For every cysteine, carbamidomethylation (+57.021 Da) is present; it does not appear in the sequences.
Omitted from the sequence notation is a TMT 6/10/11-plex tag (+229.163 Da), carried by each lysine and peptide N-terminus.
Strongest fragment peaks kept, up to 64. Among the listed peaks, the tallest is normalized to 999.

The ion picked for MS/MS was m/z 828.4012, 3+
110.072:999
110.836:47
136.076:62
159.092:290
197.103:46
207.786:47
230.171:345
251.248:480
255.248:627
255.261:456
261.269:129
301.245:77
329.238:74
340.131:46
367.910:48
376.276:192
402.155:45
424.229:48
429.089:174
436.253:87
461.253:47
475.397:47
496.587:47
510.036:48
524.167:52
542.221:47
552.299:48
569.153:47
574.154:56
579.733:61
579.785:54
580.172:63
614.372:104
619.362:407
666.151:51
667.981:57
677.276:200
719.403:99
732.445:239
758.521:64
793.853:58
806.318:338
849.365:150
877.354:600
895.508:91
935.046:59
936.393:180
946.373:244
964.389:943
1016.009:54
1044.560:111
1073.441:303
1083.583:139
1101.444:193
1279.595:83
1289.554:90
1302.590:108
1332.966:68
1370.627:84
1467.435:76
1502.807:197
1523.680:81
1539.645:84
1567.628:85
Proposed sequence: DCGDEASHWLTSYLGGEK - almost certain, 99%
PTMs: only the fixed ones
Precursor mass error: -0.9 ppm
Share of listed intensity explained: 54%
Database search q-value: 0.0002
Observed mass: 2482.182 Da
Stretches of unproven order: D1-D4, W9-L10, T11-S12, G15-E17
Interpreted peaks: 110.072 -> immonium H, 136.076 -> immonium Y, 159.092 -> immonium W, 230.171 -> tag ion, 376.276 -> y1, 542.221 -> b8-H2O²⁺, 619.362 -> y4, 677.276 -> b4, 732.445 -> y5, 806.318 -> b5, 849.365 -> a6, 877.354 -> b6, 895.508 -> y6, 936.393 -> a7, 946.373 -> b7-H2O, 964.389 -> b7, 1083.583 -> y8, 1101.444 -> b8

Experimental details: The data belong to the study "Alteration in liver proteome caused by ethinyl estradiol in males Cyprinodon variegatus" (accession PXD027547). Sample origin: Cyprinodon variegatus. Conditions of this sample: run type: fraction series; material: liver; sex: male; TMT mix: 5 ethinyl estradiol 100 ng/L pools and 5 solvent control (DMSO) pools; time: 7 days exposure. The digest was prepared with trypsin. Measurements were performed with LTQ Orbitrap Elite as the instrument.